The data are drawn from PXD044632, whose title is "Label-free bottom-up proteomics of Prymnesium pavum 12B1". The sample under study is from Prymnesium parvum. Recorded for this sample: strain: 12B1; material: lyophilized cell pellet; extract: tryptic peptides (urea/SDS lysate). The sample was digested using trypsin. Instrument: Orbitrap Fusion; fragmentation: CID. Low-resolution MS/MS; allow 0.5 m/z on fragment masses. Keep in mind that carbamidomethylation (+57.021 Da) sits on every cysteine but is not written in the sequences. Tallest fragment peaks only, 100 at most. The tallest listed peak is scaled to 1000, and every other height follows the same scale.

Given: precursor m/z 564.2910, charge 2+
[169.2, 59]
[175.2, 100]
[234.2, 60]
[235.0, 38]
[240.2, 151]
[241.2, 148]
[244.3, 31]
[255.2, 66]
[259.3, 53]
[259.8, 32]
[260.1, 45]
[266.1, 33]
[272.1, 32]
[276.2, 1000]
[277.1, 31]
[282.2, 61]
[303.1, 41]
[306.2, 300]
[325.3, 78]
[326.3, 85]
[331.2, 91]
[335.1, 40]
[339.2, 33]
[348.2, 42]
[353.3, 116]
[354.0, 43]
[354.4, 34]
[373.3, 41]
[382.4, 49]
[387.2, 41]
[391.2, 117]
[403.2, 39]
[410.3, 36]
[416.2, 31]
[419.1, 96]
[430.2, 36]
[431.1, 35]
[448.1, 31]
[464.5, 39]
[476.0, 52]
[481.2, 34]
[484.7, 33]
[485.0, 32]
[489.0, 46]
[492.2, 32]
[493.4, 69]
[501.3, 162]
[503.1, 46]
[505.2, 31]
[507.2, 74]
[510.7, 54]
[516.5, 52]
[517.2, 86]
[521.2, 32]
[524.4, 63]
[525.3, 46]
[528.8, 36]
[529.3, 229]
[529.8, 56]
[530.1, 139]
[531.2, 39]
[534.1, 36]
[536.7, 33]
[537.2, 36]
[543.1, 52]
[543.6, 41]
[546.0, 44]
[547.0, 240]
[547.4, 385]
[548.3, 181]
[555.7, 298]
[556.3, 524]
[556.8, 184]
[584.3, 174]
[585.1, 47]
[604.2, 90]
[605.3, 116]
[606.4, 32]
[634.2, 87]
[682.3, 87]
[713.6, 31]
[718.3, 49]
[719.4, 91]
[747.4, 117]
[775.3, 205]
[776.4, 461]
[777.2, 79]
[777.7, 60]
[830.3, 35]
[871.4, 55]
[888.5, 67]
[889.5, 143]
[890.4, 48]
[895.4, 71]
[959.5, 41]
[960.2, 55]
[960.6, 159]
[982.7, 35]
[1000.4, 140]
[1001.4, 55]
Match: APALGNGGGQASK
How sure: secure, 99%
Chemical formula: C46H78N16O17
Monoisotopic mass: 1126.5731 Da
Explained intensity: 25%
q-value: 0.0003
Precursor neutral mass: 1126.567 Da
Marked peaks: 234.2 -> y2+; 547.4 -> y6+; 604.2 -> y7+; 718.3 -> y8+; 775.3 -> y9+; 888.5 -> y10+; 959.5 -> y11+; 169.2 -> b2+; 240.2 -> b3+; 353.3 -> b4+; 410.3 -> b5+; 524.4 -> b6+; 416.2 -> y4-NH3+; 325.3 -> a4+; 382.4 -> a5+; 529.3 -> y6-H2O+ or y12++; 556.3 -> parent-NH3++; 548.3 -> y6+ M+1